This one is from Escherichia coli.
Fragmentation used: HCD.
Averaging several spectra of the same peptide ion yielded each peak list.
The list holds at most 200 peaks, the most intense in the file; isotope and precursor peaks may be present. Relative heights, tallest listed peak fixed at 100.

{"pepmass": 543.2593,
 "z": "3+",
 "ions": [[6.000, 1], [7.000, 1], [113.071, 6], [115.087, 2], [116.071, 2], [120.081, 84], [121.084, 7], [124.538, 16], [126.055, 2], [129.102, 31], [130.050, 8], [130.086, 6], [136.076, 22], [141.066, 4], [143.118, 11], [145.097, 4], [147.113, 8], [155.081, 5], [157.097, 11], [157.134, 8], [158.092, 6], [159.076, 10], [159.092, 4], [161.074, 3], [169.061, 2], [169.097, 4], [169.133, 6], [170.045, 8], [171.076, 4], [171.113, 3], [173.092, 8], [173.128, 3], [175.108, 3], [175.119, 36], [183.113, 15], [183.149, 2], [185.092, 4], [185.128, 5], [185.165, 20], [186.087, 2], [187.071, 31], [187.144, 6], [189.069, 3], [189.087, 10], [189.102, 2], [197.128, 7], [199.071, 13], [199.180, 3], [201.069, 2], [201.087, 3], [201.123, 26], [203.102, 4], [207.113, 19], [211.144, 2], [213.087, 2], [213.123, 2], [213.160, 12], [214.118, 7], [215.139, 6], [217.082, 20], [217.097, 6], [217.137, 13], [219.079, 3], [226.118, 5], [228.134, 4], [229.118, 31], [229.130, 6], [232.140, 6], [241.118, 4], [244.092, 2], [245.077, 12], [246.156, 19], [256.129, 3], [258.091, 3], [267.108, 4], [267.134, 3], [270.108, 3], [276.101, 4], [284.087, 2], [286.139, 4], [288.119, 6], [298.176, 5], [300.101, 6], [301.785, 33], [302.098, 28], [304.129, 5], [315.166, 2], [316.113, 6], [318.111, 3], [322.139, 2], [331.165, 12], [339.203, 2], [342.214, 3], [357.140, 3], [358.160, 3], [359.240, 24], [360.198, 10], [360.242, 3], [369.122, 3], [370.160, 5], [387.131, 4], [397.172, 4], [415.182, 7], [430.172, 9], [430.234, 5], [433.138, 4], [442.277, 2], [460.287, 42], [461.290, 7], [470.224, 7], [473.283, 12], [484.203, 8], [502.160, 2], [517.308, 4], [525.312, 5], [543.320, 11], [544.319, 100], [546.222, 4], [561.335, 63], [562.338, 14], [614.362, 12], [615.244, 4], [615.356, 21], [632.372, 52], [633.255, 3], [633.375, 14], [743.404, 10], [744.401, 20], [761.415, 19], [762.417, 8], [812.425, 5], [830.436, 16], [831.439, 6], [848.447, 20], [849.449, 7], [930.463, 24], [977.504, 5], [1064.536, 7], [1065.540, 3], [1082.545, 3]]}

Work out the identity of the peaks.
F immonium 120.081, y5 561.335, y6 632.372, y4 460.287, y1 175.119, internal EG 187.071, b2 229.118, internal DEG 302.098, a2 201.123, y3 359.240, y8 848.447, internal SE 217.082, y7 761.415, y2 246.156, y8-H2O 830.436, y5 isotope 562.338, y6 isotope 633.375, internal SE-H2O 199.071, y6-H2O 614.362, internal DE 245.077, internal EG-CO 159.076, internal SE-CO 189.087, y7-H2O 743.404, internal AT 173.092, internal LA-CO 157.134, y7 isotope 762.417, y4 isotope 461.290, y8 isotope 849.449, internal TL-H2O 197.128, F immonium isotope 121.084, b4 415.182, y10-H2O 1064.536, y1-NH3 158.092, y2-NH3 229.130, internal TL 215.139, internal EGM-H2O 300.101, internal SEA 288.119, internal TL-CO 187.144, y8-H2O isotope 831.439, internal SFS-H2O 304.129, y9-H2O 977.504, internal LA 185.128, internal AT-H2O 155.081, internal TT 203.102, internal DEGM 433.138, b6-H2O 615.244, b4-H2O 397.172, internal TT-H2O 185.092, b5 546.222, internal GMS 276.101, internal AT-CO 145.097, y3 isotope 360.242, internal GM 189.069, internal SEA-H2O 270.108, y3-NH3 342.214, internal EA 201.087, y10-H2O isotope 1065.540, b6 633.255, b3 358.160, internal MS 219.079, internal GM-CO 161.074, internal EGM 318.111, y10 1082.545, internal GMS-H2O 258.091, internal TT-CO 175.108, internal MS-H2O 201.069, internal EG-H2O 169.061, y4-H2O 442.277, internal SFS 322.139, internal DEG-H2O 284.087

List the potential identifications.
LDEGMSFSEATTLAR (99%)

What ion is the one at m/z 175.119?
Ion: y1. m/z: 175.119. Corresponds to the last residue (R), charge 1+.

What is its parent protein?
Bifunctional aspartokinase/homoserine dehydrogenase 1 (thrA, P00561), residues 647 to 661.

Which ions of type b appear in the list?
b2, b3, b4, b5 and b6.